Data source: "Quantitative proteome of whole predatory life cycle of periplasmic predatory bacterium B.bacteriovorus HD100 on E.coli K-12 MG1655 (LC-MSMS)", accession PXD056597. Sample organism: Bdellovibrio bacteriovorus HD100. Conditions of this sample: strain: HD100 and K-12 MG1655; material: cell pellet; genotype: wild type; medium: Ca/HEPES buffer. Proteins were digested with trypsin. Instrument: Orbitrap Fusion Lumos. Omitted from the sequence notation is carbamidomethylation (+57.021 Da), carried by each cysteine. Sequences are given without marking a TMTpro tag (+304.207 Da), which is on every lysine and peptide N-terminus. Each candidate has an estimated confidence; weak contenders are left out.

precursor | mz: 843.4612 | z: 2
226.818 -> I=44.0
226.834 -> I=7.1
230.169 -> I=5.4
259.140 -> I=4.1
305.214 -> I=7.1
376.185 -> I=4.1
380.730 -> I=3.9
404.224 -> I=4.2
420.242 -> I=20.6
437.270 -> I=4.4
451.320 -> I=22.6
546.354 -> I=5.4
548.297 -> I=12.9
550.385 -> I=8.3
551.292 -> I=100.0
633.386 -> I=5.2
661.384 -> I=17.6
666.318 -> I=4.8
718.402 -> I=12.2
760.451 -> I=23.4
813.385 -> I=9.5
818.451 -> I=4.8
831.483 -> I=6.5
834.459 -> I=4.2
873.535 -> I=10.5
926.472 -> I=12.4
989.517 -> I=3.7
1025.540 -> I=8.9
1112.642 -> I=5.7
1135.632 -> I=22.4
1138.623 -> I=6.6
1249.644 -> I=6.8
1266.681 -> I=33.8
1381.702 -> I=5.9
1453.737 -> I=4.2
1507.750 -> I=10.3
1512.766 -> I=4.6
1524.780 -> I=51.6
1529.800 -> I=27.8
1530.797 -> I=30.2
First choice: DQLVLFDFGATR
Conf.: 0.99
Modified residues: only the fixed ones
Chemical formula: C71[13C]7H121N17[15N]2O22
Calculated mass: 1684.9109 Da
Explained intensity: 54%
Bond coverage: 8 of 11
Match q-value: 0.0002
Protein match: ABC-type transporter (Bd2207, Q6ML16)
Residues: 312-323
Residues the ladder does not order: G9-R12
Fragment annotation:
226.818 -> I=44.0 = unknown
226.834 -> I=7.1 = unknown
230.169 -> I=5.4 = unknown
259.140 -> I=4.1 = y2-17
305.214 -> I=7.1 = whole tag
376.185 -> I=4.1 = internal-LFD
380.730 -> I=3.9 = unknown
404.224 -> I=4.2 = y4
420.242 -> I=20.6 = b1
437.270 -> I=4.4 = unknown
451.320 -> I=22.6 = unknown
546.354 -> I=5.4 = unknown
548.297 -> I=12.9 = b2
550.385 -> I=8.3 = unknown
551.292 -> I=100.0 = y5
633.386 -> I=5.2 = a3
661.384 -> I=17.6 = b3
666.318 -> I=4.8 = y6
718.402 -> I=12.2 = unknown
760.451 -> I=23.4 = b4
813.385 -> I=9.5 = y7
818.451 -> I=4.8 = unknown
831.483 -> I=6.5 = unknown
834.459 -> I=4.2 = parent-18^2
873.535 -> I=10.5 = b5
926.472 -> I=12.4 = y8
989.517 -> I=3.7 = unknown
1025.540 -> I=8.9 = y9
1112.642 -> I=5.7 = unknown
1135.632 -> I=22.4 = b7
1138.623 -> I=6.6 = y10
1249.644 -> I=6.8 = y11-17
1266.681 -> I=33.8 = y11
1381.702 -> I=5.9 = unknown
1453.737 -> I=4.2 = unknown
1507.750 -> I=10.3 = unknown
1512.766 -> I=4.6 = unknown
1524.780 -> I=51.6 = unknown
1529.800 -> I=27.8 = unknown
1530.797 -> I=30.2 = unknown